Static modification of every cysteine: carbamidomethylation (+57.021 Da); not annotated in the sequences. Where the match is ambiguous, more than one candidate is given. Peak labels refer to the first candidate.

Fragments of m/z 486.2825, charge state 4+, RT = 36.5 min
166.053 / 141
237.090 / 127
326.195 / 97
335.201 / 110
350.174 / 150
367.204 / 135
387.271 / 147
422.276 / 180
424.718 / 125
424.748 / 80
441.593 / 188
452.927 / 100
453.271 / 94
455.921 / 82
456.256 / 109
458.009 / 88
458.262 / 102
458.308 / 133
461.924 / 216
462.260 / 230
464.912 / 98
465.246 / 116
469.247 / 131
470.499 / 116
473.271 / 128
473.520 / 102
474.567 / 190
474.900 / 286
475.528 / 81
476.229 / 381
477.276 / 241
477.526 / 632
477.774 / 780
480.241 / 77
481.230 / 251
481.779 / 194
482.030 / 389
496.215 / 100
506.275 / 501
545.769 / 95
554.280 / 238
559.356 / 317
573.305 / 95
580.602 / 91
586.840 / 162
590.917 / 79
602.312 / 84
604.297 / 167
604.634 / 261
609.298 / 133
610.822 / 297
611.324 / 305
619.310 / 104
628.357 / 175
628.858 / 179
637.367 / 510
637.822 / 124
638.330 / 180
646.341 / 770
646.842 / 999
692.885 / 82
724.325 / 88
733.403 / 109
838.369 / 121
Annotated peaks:
y11^2 637.367
p-NH3^4 482.030
y5 559.356
b12^3 13C 462.260
b12^3 461.924
p-H2O^4 481.779
b11^2 13C 628.858
b11^2 628.357
y10^2 586.840
y3 387.271
y4 458.308
b6^2 335.201
b6-H2O^2 326.195
Likeliest peptide: N[+0.9840]KKPTVTSREIQTAVRL (probable, 85%) / anything else (outside chance, 15%)
Formula: C83H148N26O27 | Calculated mass: 1941.1007 Da | Precursor error: +0.1 ppm | Cleavages seen: 6 of 16 | Observed mass: 1941.101 Da

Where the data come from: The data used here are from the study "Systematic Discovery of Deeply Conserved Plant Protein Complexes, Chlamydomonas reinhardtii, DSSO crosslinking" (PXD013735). Organism(s): Chlamydomonas reinhardtii. Digestion of the proteins employed chymotrypsin. Fragmentation by CID; spectra measured on Orbitrap Fusion Lumos.